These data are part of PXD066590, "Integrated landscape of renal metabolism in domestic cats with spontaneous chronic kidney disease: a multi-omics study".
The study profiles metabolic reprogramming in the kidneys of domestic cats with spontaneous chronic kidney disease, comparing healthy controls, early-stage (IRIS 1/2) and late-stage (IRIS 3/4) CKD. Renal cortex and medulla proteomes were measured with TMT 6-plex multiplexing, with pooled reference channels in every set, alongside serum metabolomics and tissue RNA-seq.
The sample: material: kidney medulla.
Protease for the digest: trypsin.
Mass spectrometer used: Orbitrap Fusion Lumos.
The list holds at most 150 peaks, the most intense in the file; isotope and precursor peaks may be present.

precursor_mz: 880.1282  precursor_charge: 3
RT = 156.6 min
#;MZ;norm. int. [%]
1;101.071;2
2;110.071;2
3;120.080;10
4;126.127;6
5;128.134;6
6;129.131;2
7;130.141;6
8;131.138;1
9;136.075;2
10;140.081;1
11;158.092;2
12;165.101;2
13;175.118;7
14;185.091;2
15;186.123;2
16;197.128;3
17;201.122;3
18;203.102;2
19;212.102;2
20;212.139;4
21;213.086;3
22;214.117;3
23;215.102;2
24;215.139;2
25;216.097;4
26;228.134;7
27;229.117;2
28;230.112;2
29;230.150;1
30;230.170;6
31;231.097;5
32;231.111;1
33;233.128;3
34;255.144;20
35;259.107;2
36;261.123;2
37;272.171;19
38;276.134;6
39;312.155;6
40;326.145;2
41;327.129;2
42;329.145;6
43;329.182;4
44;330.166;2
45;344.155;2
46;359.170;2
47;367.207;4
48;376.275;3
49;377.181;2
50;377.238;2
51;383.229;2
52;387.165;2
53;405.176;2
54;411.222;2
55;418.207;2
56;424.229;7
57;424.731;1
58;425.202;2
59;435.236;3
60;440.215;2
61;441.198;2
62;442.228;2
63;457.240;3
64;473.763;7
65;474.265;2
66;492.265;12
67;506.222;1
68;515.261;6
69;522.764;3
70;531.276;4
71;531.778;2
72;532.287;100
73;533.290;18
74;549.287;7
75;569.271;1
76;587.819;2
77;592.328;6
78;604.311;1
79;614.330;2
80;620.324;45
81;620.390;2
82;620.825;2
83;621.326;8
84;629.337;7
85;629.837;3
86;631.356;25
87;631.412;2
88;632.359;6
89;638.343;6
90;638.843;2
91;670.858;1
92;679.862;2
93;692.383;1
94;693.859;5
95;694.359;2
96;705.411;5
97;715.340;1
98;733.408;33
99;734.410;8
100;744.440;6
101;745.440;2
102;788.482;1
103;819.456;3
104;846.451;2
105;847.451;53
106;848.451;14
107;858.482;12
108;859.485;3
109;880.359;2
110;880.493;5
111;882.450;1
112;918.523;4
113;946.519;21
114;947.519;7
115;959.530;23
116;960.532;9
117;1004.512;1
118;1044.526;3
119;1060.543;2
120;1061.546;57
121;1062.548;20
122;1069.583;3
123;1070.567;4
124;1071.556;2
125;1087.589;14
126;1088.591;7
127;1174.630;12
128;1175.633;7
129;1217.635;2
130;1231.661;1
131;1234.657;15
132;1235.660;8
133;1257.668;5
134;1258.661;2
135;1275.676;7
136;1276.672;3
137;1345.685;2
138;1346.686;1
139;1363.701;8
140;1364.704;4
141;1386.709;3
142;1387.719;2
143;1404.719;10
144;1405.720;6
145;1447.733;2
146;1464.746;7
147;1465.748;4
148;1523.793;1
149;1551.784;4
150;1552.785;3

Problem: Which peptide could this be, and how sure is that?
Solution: {"(tmt)-FDGALNVDLTEFQTNLVPYPR": 0.99}

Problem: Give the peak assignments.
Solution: 175.118 y1 | 272.171 y2 | 435.236 y3 | 532.287 y4 | 631.356 y5 | 744.440 y6 | 858.482 y7 | 959.530 y8 | 1087.589 y9 | 1234.657 y10 | 1363.701 y11 | 1464.746 y12 | 377.238 b1 | 492.265 b2 | 549.287 b3 | 620.324 b4 | 733.408 b5 | 847.451 b6 | 946.519 b7 | 1061.546 b8 | 1174.630 b9 | 1275.676 b10 | 1404.719 b11 | 1551.784 b12 | 158.092 y1-NH3 | 255.144 y2-NH3 | 418.207 y3-NH3 | 515.261 y4-NH3 | 614.330 y5-NH3 | 1069.583 y9-H2O | 1070.567 y9-NH3 | 1217.635 y10-NH3 | 1345.685 y11-H2O | 1447.733 y12-NH3 | 531.276 b3-H2O | 1044.526 b8-NH3 | 1257.668 b10-H2O | 1386.709 b11-H2O | 592.328 a4 | 705.411 a5 | 819.456 a6 | 918.523 a7 | 1523.793 a12 | 186.123 NV-CO internal | 197.128 VP internal | 201.122 DL-CO internal | 203.102 TE-CO internal | 212.102 QT-H2O internal | 213.086 TE-H2O internal | 214.117 NV internal | 215.102 VD internal | 215.139 LT internal | 216.097 TN internal | 228.134 LN internal | 229.117 DL internal | 230.112 QT internal | 231.097 TE internal | 233.128 PY-CO internal | 261.123 PY internal | 276.134 FQ internal | 312.155 DLT-H2O internal | 326.145 QTN-H2O internal | 329.145 NVD internal | 329.182 TNL internal | 330.166 DLT internal | 344.155 QTN internal | 359.170 FQT-H2O internal | 377.181 FQT internal | 387.165 EFQ-H2O internal | 405.176 EFQ internal | 442.228 LNVD internal | 457.240 QTNL internal | 506.222 TEFQ internal | 101.071 imm Q | 120.080 imm F | 136.075 imm Y | 230.170 tag ion | 126.127 reporter ion | 128.134 reporter ion | 129.131 reporter ion | 130.141 reporter ion | 131.138 reporter ion | 533.290 y4 isotope | 621.326 b4 isotope | 632.359 y5 isotope | 734.410 b5 isotope | 745.440 y6 isotope | 848.451 b6 isotope | 859.485 y7 isotope | 947.519 b7 isotope | 960.532 y8 isotope | 1062.548 b8 isotope | 1088.591 y9 isotope | 1175.633 b9 isotope | 1235.660 y10 isotope | 1258.661 b10-H2O isotope | 1276.672 b10 isotope | 1346.686 y11-H2O isotope | 1364.704 y11 isotope | 1387.719 b11-H2O isotope | 1405.720 b11 isotope | 1465.748 y12 isotope | 1552.785 b12 isotope

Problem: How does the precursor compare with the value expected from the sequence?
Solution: That is an error of -0.5 ppm, since the calculated m/z is 880.1287.

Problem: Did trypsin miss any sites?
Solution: None were missed.

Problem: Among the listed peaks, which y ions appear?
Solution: y1, y2, y3, y4, y5, y6, y7, y8, y9, y10, y11 and y12.

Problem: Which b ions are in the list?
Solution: b1, b2, b3, b4, b5, b6, b7, b8, b9, b10, b11 and b12.